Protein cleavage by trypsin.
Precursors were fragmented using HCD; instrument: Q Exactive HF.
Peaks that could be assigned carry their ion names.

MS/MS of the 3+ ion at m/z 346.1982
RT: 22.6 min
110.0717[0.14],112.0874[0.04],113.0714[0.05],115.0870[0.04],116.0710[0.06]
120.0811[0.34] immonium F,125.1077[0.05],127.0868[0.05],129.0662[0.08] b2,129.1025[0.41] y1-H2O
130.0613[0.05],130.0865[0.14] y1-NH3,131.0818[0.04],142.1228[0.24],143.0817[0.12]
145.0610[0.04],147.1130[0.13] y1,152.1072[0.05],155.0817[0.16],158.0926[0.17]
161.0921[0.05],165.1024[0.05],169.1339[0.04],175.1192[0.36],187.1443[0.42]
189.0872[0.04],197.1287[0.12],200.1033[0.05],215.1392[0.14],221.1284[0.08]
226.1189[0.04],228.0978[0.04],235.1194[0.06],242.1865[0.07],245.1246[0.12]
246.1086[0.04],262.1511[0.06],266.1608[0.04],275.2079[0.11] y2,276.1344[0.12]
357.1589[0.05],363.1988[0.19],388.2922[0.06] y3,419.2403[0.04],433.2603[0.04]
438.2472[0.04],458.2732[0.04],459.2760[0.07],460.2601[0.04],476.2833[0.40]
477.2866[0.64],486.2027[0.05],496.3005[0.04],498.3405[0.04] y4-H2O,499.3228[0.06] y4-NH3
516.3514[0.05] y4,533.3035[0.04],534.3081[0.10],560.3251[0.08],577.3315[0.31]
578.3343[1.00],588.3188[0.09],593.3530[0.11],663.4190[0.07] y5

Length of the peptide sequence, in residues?
It has 10 residues.

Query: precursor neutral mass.
1035.573 Da. Working: subtract the proton mass 1.00728 from the m/z, then multiply by 3.

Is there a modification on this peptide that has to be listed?
No, nothing to report.

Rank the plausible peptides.
1) GASGTFQLKK [90%]
2) KLFSELGSR [5%]

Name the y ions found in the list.
y1, y2, y3, y4 and y5.

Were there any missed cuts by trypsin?
1 skipped, after K9.